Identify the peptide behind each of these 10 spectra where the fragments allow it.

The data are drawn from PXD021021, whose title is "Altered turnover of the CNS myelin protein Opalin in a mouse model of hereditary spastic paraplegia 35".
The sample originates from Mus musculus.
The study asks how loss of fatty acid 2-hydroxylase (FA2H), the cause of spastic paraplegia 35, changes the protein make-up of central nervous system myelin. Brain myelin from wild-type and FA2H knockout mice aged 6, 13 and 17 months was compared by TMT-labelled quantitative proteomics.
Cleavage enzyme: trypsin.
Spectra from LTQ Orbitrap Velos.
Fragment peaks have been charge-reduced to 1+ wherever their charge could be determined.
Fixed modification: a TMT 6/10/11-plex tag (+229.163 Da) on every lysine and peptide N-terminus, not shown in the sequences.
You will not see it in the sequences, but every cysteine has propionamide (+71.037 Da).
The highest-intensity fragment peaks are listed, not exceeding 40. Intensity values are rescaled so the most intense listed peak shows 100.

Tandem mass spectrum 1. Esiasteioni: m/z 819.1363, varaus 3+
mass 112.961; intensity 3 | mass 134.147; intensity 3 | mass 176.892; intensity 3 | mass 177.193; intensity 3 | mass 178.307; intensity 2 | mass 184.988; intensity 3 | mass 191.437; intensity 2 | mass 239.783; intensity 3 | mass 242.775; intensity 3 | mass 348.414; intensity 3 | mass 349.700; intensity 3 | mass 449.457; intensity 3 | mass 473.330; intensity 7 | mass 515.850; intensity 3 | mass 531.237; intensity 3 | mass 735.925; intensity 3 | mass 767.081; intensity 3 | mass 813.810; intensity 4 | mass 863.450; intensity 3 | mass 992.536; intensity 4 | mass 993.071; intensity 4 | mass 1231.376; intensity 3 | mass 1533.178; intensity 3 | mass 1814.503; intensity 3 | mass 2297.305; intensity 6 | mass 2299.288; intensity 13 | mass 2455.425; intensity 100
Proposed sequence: TSPGQYIQCFTVKPK 0.60
Annotation:
473.330	y2
515.850	y5^2+
863.450	b6

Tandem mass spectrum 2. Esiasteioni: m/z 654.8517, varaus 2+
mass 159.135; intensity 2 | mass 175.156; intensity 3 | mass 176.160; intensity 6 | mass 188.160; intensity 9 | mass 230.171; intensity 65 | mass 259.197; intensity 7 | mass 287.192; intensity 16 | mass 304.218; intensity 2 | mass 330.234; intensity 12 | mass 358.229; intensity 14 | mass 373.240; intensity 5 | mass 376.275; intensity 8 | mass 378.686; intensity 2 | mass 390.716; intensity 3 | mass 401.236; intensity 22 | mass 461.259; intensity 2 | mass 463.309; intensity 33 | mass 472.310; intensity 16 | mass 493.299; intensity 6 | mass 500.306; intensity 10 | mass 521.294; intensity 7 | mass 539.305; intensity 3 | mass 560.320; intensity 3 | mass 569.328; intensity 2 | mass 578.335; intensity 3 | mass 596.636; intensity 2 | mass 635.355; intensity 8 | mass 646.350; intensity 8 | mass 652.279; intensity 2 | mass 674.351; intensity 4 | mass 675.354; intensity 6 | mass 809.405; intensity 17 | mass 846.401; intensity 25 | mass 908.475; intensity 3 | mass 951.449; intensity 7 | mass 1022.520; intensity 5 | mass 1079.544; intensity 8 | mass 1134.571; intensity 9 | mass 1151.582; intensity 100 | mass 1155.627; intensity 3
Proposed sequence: GNVCGDSK 0.99
Elemental formula: C48[13C]8H95N13[15N]2O18S
Theoretical neutral mass: 1307.6909 Da
Share of listed intensity explained: 54%
Annotation:
376.275	y1
463.309	y2
578.335	y3
635.355	y4
809.405	y5
908.475	y6
1022.520	y7
287.192	b1
401.236	b2
500.306	b3
674.351	b4
846.401	b6
560.320	y3-H2O
259.197	a1
373.240	a2
472.310	a3
230.171	tag ion

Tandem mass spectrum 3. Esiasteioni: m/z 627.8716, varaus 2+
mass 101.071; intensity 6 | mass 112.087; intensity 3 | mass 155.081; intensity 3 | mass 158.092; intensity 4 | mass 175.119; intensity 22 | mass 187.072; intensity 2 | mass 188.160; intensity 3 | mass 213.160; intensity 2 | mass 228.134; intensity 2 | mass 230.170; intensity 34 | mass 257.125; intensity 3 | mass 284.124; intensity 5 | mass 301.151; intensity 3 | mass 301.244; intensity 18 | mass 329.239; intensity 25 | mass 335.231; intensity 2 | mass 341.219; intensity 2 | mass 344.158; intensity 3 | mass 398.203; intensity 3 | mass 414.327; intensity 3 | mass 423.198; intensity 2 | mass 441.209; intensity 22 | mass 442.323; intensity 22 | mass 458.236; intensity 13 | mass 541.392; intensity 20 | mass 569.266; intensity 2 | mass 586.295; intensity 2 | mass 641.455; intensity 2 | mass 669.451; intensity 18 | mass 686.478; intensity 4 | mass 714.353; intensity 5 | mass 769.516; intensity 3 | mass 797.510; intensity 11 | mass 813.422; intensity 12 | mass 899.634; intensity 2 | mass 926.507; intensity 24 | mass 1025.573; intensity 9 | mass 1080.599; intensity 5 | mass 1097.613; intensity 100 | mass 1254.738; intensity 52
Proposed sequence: VIVQQPGER 0.99
Elemental formula: C52[13C]4H96N15[15N]O16
Theoretical neutral mass: 1253.7295 Da
Share of listed intensity explained: 72%
Annotation:
175.119	y1
458.236	y4
586.295	y5
714.353	y6
813.422	y7
926.507	y8
329.239	b1
442.323	b2
541.392	b3
669.451	b4
797.510	b5
158.092	y1-NH3
344.158	y3-NH3
441.209	y4-NH3
569.266	y5-NH3
301.244	a1
414.327	a2
641.455	a4
769.516	a5
1254.738	precursor
155.081	int. PG
187.072	int. GE
213.160	int. IV
228.134	int. VQ
257.125	int. QQ
284.124	int. PGE
341.219	int. IVQ
101.071	immonium Q
112.087	immonium R-NH3
230.170	tag ion

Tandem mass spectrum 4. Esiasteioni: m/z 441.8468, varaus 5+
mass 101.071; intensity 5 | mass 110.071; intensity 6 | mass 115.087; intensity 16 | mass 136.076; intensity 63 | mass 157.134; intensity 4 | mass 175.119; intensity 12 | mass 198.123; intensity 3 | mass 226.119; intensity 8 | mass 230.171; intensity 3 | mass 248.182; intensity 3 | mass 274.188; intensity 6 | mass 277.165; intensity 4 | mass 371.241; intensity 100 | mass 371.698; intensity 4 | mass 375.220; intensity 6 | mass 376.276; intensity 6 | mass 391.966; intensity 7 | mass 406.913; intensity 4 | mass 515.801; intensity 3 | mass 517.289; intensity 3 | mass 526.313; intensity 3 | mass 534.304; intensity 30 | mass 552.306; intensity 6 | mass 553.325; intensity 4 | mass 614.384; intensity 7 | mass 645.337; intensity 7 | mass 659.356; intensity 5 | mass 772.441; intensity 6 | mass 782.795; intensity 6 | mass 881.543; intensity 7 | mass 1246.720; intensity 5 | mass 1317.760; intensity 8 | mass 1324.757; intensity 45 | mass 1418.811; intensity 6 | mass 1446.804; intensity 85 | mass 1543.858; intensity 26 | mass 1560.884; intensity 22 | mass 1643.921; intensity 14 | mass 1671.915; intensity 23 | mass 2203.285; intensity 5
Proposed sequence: RLDERPIHAEPQYPVR 0.99
Elemental formula: C95[13C]4H158N29[15N]O27
Theoretical neutral mass: 2204.2017 Da
Share of listed intensity explained: 72%
Annotation:
175.119	y1
274.188	y2
371.241	y3
534.304	y4
614.384	b3
1246.720	b8
1317.760	b9
1446.804	b10
1543.858	b11
1671.915	b12
645.337	y5-NH3
371.698	y6-NH3^2+
1418.811	a10
1643.921	a12
198.123	int. PQ-CO
226.119	int. PQ
101.071	immonium Q
110.071	immonium H
136.076	immonium Y
230.171	tag ion

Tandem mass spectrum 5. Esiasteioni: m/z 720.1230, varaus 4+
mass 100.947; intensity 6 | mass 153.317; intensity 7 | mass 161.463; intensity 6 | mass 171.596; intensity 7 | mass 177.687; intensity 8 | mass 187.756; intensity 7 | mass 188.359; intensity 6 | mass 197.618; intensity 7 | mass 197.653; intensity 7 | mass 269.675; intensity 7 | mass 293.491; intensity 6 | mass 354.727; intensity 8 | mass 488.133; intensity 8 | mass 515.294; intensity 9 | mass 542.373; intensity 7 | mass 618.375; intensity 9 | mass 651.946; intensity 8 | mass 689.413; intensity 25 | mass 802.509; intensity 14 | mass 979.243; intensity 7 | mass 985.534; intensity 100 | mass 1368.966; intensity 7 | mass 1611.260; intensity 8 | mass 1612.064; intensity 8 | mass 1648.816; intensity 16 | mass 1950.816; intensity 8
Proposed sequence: QLFALSCAAEEQGMLPEDLSGVIR 0.60
Annotation:
985.534	y9
618.375	b3
689.413	b4
802.509	b5
1648.816	b13

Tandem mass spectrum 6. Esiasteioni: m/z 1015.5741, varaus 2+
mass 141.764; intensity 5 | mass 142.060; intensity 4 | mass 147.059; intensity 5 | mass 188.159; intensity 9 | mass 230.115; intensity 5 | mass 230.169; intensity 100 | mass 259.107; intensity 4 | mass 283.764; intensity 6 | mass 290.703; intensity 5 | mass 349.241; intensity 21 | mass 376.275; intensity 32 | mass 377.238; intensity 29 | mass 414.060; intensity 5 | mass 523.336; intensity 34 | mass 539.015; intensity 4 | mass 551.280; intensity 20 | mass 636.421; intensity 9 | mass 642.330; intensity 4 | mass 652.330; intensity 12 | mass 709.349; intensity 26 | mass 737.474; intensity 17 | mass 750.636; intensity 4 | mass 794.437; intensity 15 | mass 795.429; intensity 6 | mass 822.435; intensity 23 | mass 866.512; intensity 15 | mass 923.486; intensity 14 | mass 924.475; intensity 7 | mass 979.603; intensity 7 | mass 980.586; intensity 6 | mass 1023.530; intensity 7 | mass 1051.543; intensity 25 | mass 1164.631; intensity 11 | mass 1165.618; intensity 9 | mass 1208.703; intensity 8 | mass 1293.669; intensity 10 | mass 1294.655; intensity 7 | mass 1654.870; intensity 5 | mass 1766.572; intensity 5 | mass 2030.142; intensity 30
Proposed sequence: FCTGLTQIETLFK 0.99
Elemental formula: C88[13C]8H154N18[15N]2O25S
Theoretical neutral mass: 2029.1324 Da
Share of listed intensity explained: 82%
Annotation:
376.275	y1
523.336	y2
636.421	y3
737.474	y4
866.512	y5
979.603	y6
1208.703	y8
377.238	b1
551.280	b2
652.330	b3
709.349	b4
822.435	b5
923.486	b6
1051.543	b7
1164.631	b8
1293.669	b9
1654.870	b12
349.241	a1
794.437	a5
2030.142	precursor
230.115	int. TQ
230.169	tag ion

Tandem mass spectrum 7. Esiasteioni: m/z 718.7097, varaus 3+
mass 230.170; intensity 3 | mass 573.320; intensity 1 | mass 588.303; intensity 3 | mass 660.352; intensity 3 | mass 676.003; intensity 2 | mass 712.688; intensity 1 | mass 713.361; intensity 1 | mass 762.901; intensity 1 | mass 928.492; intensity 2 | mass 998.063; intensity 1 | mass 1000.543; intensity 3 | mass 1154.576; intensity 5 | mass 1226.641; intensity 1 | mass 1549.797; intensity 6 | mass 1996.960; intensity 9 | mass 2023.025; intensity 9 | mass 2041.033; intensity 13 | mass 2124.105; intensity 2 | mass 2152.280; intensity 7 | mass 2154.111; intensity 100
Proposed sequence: SGQASPSRPESPRPPFDL 0.90
Elemental formula: C91[13C]4H149N26[15N]O30
Theoretical neutral mass: 2153.1068 Da
Share of listed intensity explained: 78%
Annotation:
588.303	y5
928.492	y8
1154.576	y10
573.320	b4
660.352	b5
1000.543	b8
1226.641	b10
2023.025	b17
1549.797	b13-NH3
2154.111	precursor
230.170	tag ion

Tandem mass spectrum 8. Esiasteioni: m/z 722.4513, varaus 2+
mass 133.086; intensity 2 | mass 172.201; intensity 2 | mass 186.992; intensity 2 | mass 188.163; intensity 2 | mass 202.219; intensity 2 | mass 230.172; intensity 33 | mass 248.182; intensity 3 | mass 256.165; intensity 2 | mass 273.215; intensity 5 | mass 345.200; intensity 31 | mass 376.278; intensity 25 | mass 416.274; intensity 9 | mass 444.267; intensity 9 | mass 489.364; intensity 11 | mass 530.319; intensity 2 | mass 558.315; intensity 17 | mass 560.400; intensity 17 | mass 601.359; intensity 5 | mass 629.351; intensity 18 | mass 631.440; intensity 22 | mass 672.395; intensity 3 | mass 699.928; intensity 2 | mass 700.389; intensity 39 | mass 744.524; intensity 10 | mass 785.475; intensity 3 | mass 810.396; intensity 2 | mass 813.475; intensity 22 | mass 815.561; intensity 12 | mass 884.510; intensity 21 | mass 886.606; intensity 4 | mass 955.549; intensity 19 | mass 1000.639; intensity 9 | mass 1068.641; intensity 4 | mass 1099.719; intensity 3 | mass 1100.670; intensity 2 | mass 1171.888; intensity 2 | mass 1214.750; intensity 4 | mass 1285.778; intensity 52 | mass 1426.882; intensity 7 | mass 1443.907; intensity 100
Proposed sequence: DVNAAIAAIK 0.99
Elemental formula: C59[13C]8H116N14[15N]2O18
Theoretical neutral mass: 1442.8863 Da
Share of listed intensity explained: 83%
Annotation:
376.278	y1
489.364	y2
560.400	y3
631.440	y4
744.524	y5
815.561	y6
886.606	y7
1000.639	y8
1099.719	y9
345.200	b1
444.267	b2
558.315	b3
629.351	b4
700.389	b5
813.475	b6
884.510	b7
955.549	b8
1068.641	b9
416.274	a2
530.319	a3
601.359	a4
672.395	a5
785.475	a6
1443.907	precursor
230.172	tag ion

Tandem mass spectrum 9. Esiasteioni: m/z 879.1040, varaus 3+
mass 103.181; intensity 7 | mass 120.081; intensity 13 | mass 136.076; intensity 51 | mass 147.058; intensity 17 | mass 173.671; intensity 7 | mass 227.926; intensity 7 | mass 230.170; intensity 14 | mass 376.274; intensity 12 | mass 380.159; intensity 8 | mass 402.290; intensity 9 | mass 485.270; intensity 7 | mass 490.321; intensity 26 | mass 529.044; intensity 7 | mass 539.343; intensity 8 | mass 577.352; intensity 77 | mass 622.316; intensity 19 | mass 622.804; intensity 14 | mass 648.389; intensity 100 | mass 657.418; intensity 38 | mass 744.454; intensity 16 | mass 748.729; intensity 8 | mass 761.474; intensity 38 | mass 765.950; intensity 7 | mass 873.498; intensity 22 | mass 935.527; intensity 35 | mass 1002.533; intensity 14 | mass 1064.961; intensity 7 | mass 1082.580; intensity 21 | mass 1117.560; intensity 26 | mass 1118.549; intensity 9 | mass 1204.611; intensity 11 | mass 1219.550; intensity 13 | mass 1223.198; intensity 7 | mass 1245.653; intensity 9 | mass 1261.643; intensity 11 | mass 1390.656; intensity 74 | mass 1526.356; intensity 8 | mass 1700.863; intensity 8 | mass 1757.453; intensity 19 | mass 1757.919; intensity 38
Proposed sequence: ITNVSEEDSGEYFCLASNK 0.99
Elemental formula: C108[13C]8H181N25[15N]2O40S
Theoretical neutral mass: 2634.2889 Da
Share of listed intensity explained: 71%
Annotation:
376.274	y1
490.321	y2
577.352	y3
648.389	y4
761.474	y5
935.527	y6
1082.580	y7
1245.653	y8
657.418	b4
744.454	b5
873.498	b6
1002.533	b7
1117.560	b8
1204.611	b9
1390.656	b11
120.081	immonium F
136.076	immonium Y
230.170	tag ion

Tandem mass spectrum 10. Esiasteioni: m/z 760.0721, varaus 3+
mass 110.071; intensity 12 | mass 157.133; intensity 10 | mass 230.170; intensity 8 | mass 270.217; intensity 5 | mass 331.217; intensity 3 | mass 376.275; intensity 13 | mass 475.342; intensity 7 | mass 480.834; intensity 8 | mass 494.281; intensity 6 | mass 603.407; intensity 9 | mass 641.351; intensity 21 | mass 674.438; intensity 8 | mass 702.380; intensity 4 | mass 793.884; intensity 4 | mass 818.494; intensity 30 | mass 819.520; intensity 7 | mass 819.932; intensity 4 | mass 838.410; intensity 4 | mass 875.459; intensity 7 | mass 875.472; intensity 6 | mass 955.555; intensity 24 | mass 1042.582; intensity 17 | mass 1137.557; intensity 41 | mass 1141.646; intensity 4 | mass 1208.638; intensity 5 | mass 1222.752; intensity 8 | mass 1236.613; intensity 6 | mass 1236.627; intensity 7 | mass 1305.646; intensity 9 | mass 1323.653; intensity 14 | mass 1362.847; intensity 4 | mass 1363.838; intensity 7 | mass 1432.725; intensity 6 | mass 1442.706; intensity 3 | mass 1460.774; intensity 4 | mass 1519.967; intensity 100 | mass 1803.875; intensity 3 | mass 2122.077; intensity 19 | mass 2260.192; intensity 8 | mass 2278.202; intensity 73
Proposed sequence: TYFPHFDVSHGSAQVK 0.99
Elemental formula: C100[13C]8H158N24[15N]2O28
Theoretical neutral mass: 2277.1948 Da
Share of listed intensity explained: 62%
Annotation:
376.275	y1
475.342	y2
603.407	y3
674.438	y4
818.494	y6
955.555	y7
1042.582	y8
1141.646	y9
702.380	y11^2+
331.217	b1
494.281	b2
641.351	b3
875.459	b5
1137.557	b7
1236.627	b8
1323.653	b9
838.410	b13^2+
1803.875	b14
1305.646	b9-H2O
1442.706	b10-H2O
793.884	b12-H2O^2+
1208.638	a8
2278.202	precursor
110.071	immonium H
230.170	tag ion